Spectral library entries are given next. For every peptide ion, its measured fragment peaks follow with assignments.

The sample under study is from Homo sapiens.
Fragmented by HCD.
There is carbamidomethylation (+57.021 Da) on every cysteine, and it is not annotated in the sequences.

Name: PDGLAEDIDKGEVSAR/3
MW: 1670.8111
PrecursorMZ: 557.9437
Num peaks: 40
129.1029 34
136.0765 8
147.1132 8
175.1188 10 y1
185.0928 27 a2
186.1240 9 internal KG
187.0717 11 internal GE
201.0871 9 internal AE
213.0871 22 b2
214.1190 8
226.1191 10
248.1433 100
258.1463 7 internal VSA
270.1086 36 b3
337.1876 12
355.1988 12
373.7097 9 y7++
432.2580 11 y4
435.2026 24
500.7279 10
523.2579 24
545.7878 10
609.8021 24 y11++
618.3207 94 y6
645.3217 45 y12++
645.8226 45 y12++ 13C
652.2988 83
698.2993 25 b7
730.3757 60 y14++
746.4182 45 y7
778.8837 8 y15-H2O++
787.8822 87 y15++
861.4446 34 y8
974.5145 8 y9
1051.2555 8
1089.5679 11 y10
1218.5787 9 y11
1219.6057 11
1289.5980 9
1290.6581 9
How sure: 99%